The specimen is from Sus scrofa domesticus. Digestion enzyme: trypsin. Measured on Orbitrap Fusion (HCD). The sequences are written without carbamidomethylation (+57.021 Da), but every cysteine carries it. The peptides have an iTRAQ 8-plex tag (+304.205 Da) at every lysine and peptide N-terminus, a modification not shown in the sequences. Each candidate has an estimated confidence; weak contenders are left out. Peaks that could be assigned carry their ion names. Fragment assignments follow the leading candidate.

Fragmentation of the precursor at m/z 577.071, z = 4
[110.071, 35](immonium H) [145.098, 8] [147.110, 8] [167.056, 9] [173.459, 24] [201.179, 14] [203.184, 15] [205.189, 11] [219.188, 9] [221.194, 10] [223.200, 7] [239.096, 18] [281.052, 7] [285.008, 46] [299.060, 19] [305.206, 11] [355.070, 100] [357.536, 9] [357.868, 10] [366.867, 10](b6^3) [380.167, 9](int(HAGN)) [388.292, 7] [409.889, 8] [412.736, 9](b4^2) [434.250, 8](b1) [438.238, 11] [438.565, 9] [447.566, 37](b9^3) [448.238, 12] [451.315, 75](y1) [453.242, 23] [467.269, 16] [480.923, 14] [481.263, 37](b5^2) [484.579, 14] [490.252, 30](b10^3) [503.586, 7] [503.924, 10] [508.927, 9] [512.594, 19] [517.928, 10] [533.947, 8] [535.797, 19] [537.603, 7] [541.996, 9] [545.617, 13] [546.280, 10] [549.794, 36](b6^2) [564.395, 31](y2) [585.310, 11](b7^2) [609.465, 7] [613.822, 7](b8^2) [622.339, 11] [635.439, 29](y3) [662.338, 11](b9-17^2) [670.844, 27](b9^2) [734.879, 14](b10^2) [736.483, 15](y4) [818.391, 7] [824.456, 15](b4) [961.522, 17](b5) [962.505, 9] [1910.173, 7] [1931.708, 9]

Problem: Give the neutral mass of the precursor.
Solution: The m/z less the proton mass (1.00728), all multiplied by 4, is 2304.255 Da.

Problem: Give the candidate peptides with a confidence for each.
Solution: ERPHHHAGNQTTALK (0.99)

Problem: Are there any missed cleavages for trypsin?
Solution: Zero.

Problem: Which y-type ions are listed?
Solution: y1, y2, y3 and y4.